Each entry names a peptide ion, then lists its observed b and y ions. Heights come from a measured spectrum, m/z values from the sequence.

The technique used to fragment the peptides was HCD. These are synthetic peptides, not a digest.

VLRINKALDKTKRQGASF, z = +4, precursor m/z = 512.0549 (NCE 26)
    166.086(400) = y1
    398.264(200) = b7²⁺
    441.246(200) = y12³⁺
    511.791(600) = y9²⁺
    598.367(400) = b16³⁺
    611.687(200) = y16³⁺
    625.846(400) = y11²⁺
    627.378(1000) = b17³⁺
    649.381(400) = y17³⁺
    661.365(400) = y12²⁺

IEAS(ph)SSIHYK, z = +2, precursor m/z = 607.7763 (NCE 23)
    147.113(130) = y1
    243.134(1000) = b2
    310.176(280) = y2
    314.171(130) = b3
    447.235(210) = y3
    486.713(340) = y8²⁺
    551.234(250) = y9²⁺
    560.319(60) = y4
    647.351(110) = y5
    734.383(180) = y6
    901.382(230) = y7
    905.376(180) = b8
    972.419(690) = y8
    1068.440(70) = b9
    1101.461(120) = y9

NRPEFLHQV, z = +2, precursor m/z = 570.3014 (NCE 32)
    118.086(30) = y1
    246.145(120) = y2
    271.151(120) = b2
    379.203(30) = b6²⁺
    383.204(140) = y3
    447.733(340) = b7²⁺
    496.288(20) = y4
    497.247(110) = b4
    511.762(370) = b8²⁺
    644.315(230) = b5
    757.399(1000) = b6
    869.452(40) = y7
    894.458(650) = b7

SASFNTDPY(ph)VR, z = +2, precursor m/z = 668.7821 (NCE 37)
    159.076(120) = b2
    175.119(70) = y1
    246.108(70) = b3
    274.187(20) = y2
    517.217(20) = y3
    614.270(1000) = y4
    729.297(90) = y5
    830.344(90) = y6
    944.387(100) = y7
    1091.456(30) = y8
    1178.488(20) = y9

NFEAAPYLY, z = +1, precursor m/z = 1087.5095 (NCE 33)
    182.081(70) = y1
    262.119(1000) = b2
    295.165(520) = y2
    391.161(950) = b3
    458.229(110) = y3
    462.198(570) = b4
    533.235(160) = b5
    555.281(720) = y4
    626.318(100) = y5
    630.288(30) = b6
    793.352(20) = b7

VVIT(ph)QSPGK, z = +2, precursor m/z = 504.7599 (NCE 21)
    147.113(40) = y1
    199.144(620) = b2
    204.134(40) = y2
    301.187(180) = y3
    312.228(70) = b3
    388.219(150) = y4
    405.691(270) = y7²⁺
    455.226(150) = y8²⁺
    516.278(70) = y5
    621.301(40) = b5
    697.292(240) = y6
    708.333(100) = b6
    810.376(1000) = y7
    909.444(100) = y8

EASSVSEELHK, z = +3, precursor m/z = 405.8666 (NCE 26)
    147.113(160) = y1
    199.132(20) = y3²⁺
    201.087(90) = b2
    263.653(20) = y4²⁺
    284.172(140) = y2
    328.174(20) = y5²⁺
    371.690(660) = y6²⁺
    397.256(100) = y3
    421.224(560) = y7²⁺
    464.740(370) = y8²⁺
    508.256(650) = y9²⁺
    526.298(200) = y4
    543.775(60) = y10²⁺
    655.341(250) = y5
    742.373(1000) = y6
    841.441(170) = y7
    928.473(20) = y8

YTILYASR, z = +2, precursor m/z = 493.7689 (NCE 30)
    175.119(70) = y1
    262.151(40) = y2
    265.118(300) = b2
    333.188(180) = y3
    378.202(50) = b3
    491.286(20) = b4
    496.251(810) = y4
    609.336(990) = y5
    722.420(1000) = y6
    823.467(320) = y7

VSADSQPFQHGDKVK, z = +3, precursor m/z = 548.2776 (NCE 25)
    147.113(20) = y1
    187.108(230) = b2
    373.172(20) = b4
    374.276(20) = y3
    528.285(160) = y9²⁺
    546.325(20) = y5
    588.262(10) = b6
    592.315(10) = y10²⁺
    635.831(160) = y11²⁺
    683.383(20) = y6
    693.344(260) = y12²⁺
    699.326(30) = b13²⁺
    728.863(930) = y13²⁺
    772.379(1000) = y14²⁺
    1055.563(40) = y9

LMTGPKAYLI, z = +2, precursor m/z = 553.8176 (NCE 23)
    132.102(670) = y1
    245.132(330) = b2
    245.186(234) = y2
    346.180(74) = b3
    403.201(21) = b4
    431.728(74) = b8²⁺
    488.270(202) = b9²⁺
    497.276(21) = y9²⁺
    628.349(11) = b6
    699.386(43) = b7
    704.434(96) = y6
    761.456(149) = y7
    975.533(1000) = b9
    993.544(64) = y9

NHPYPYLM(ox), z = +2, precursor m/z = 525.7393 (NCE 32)
    166.053(1000) = y1
    252.109(390) = b2
    279.137(270) = y2
    305.143(50) = b5²⁺
    349.162(50) = b3
    512.225(270) = b4
    539.253(50) = y4
    609.278(60) = b5
    772.341(270) = b6
    885.425(110) = b7

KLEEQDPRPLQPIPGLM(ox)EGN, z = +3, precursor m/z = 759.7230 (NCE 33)
    133.061(730) = y1
    190.082(240) = y2
    242.186(150) = b2
    319.125(80) = y3
    371.229(150) = b3
    372.182(60) = b6²⁺
    466.160(110) = y4
    498.759(40) = b8²⁺
    500.271(90) = b4
    603.828(60) = b10²⁺
    667.857(530) = b11²⁺
    716.383(240) = b12²⁺
    719.380(40) = y13²⁺
    733.319(550) = y7
    743.357(1000) = b6
    772.925(880) = b13²⁺
    840.410(70) = b7
    849.962(330) = b15²⁺
    906.504(260) = b16²⁺
    980.022(50) = b17²⁺
    996.511(60) = b8
    1206.648(60) = b10
    1334.706(60) = b11

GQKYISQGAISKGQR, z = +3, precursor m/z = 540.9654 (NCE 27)
    186.087(421) = b2
    288.167(158) = y5²⁺
    314.182(105) = b3
    344.709(158) = y6²⁺
    360.199(263) = y3
    408.738(158) = y8²⁺
    467.243(53) = b9²⁺
    472.767(105) = y9²⁺
    477.246(211) = b4
    488.294(158) = y4
    516.283(790) = y10²⁺
    572.825(631) = y11²⁺
    575.326(474) = y5
    590.330(105) = b5
    654.357(1000) = y12²⁺
    688.410(158) = y6
    718.404(631) = y13²⁺
    816.469(105) = y8
    933.479(53) = b9
    1031.559(53) = y10